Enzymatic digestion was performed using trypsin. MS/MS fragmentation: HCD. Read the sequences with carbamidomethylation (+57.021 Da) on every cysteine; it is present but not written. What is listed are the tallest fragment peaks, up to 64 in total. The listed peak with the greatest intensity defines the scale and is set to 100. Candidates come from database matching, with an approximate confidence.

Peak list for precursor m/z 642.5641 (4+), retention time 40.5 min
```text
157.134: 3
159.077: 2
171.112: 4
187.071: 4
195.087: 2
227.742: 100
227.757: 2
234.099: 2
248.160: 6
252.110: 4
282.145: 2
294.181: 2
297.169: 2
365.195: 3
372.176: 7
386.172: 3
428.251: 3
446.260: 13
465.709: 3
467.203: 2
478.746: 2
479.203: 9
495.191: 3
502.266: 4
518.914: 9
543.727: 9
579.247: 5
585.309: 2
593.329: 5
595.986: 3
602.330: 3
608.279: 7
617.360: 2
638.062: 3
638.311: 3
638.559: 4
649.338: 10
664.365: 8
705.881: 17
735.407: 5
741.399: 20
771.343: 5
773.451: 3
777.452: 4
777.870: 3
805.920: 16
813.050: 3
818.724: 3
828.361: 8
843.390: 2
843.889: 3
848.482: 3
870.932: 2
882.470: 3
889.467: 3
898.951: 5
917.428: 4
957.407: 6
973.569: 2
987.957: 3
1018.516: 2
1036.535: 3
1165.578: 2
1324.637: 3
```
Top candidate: IGGHGGEYGEEALQRMFAAFPTTK (99%)
Modified residues: none; Molecular formula: C114H171N31O35S; Calculated monoisotopic mass: 2566.2275 Da; Share of listed intensity explained: 56%; Measured neutral mass: 2566.227 Da
Marked peaks:
y13++: 741.399
y12++: 705.881
y14++: 805.920
y4: 446.260
y11++: 649.338
b15+++: 518.914
b10++: 479.203
b11++: 543.727
y6: 664.365
b9: 828.361
b7: 608.279
b10: 957.407
y2: 248.160
b12++: 579.247
y16++: 898.951
b8: 771.343
y5: 593.329
y7: 735.407
b2: 171.112
precursor-NH3++++ isotope: 638.559
int(GE): 187.071
int(GGH): 252.110
y23+++: 818.724
b4: 365.195
precursor-NH3++++: 638.311
y4-H2O: 428.251
b16++ isotope: 843.889
b19++: 987.957
b8++: 386.172
precursor-H2O++++: 638.062
b15++: 777.870
y8: 882.470
y5++: 297.169
int(GE-CO): 159.077
y10++: 585.309
b16++: 843.390
int(GH): 195.087